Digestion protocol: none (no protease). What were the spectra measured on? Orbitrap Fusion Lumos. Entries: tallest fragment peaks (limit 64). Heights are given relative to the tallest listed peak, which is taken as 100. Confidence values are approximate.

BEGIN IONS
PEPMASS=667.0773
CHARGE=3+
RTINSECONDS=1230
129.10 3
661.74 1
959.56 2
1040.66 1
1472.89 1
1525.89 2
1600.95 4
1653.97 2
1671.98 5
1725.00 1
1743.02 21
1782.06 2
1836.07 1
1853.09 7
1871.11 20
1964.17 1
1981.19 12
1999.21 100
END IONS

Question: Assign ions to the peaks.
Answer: 959.56 = y9; 1472.89 = y14; 1600.95 = y16; 1671.98 = y17; 1743.02 = y18; 1871.11 = y19; 129.10 = b2(2+); 1040.66 = b11; 1653.97 = b17; 1782.06 = b18; 1853.09 = b19; 1725.00 = y18-H2O; 1836.07 = b19-NH3; 1999.21 = parent

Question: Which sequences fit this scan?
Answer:
* KKAAGAGKVTKSAQKAQKAK (99%)